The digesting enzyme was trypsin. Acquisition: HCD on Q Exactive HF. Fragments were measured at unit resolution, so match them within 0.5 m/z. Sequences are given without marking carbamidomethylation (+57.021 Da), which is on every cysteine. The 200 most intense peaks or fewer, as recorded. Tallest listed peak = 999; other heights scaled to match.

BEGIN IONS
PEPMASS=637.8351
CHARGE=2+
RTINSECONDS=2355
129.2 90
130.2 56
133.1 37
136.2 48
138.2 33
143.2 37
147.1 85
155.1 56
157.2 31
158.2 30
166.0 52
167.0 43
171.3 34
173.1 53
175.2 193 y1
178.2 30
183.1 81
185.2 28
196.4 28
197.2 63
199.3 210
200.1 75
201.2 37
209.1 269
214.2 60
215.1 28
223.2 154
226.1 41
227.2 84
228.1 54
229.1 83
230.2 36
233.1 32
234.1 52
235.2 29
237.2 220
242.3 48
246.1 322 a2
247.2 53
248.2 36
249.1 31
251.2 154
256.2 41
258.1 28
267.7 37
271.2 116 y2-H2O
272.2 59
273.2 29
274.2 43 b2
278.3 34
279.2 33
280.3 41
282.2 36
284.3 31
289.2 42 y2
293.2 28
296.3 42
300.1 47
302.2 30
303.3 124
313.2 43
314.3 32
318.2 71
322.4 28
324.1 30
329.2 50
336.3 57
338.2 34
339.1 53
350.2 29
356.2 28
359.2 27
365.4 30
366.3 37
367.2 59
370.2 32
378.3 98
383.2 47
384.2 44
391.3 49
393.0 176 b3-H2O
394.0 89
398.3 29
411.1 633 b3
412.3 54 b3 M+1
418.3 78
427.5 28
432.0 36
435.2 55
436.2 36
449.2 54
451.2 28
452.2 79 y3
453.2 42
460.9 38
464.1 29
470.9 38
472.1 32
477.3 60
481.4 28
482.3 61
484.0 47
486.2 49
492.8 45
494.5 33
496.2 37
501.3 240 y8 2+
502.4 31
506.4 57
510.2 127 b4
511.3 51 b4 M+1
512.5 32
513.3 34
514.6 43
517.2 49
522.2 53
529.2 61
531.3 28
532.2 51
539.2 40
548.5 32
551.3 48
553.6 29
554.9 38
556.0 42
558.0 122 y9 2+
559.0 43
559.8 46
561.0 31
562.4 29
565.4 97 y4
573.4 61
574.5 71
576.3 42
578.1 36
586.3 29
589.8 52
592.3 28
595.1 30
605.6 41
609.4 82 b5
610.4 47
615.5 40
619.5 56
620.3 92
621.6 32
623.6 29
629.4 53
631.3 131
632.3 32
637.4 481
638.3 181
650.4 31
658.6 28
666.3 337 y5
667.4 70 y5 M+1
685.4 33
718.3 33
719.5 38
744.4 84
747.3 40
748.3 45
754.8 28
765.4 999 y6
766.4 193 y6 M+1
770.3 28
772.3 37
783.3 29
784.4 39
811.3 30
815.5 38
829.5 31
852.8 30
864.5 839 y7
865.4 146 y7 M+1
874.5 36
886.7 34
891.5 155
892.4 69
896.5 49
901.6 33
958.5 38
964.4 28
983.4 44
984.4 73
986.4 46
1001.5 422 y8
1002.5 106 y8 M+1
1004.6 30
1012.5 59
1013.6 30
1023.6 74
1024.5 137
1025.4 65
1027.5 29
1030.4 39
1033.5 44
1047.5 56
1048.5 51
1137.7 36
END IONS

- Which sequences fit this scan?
  1. CLHVVTLYNR	almost certain

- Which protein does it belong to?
  Glycogen phosphorylase, brain form (PYGB, P11216), residues 581 to 590.

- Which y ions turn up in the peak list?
  y1, y2, y3, y4, y5, y6, y7, y8 and y9.

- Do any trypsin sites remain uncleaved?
  There are none.